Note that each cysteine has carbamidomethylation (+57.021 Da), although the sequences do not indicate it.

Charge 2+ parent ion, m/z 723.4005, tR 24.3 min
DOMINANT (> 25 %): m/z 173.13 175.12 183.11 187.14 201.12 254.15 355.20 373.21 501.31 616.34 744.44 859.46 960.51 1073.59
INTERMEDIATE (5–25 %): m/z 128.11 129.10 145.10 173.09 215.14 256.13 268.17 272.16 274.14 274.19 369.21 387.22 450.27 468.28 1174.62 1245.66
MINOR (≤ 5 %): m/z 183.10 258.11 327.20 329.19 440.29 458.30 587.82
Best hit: VTATITDKN[+0.9840]GAVVR (prob. 99%)
PTMs: deamidation on N9; Formula: C61H108N18O22; Theoretical neutral mass: 1444.7886 Da; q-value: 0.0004; Measured neutral mass: 1444.786 Da; Order not shown by the fragments: V1-T2, G10-V12
Annotated peaks: 175.12 = y1, 274.19 = y2, 501.31 = y5, 616.34 = y6, 744.44 = y7, 859.46 = y8, 960.51 = y9, 1073.59 = y10, 587.82 = y11++, 201.12 = b2, 272.16 = b3, 373.21 = b4, 183.11 = b2-H2O, 254.15 = b3-H2O, 355.20 = b4-H2O, 468.28 = b5-H2O, 173.13 = a2, 145.10 = int(TA-CO), 173.09 = int(TA), 187.14 = int(TI-CO), 215.14 = int(TI), 256.13 = int(TAT-H2O), 274.14 = int(TAT), 327.20 = int(GAVV), 387.22 = int(TATI)

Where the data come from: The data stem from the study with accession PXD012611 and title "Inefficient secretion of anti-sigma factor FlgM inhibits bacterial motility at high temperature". Origin (species): Escherichia coli. Recorded for this sample: run type: fraction series; material: cells; pool: peptides of all growth temperatures (37°C and 42°C); extract: high pH reversed-phase peptide fraction. Proteins were cut into peptides with trypsin. Instrument for these spectra: Q Exactive.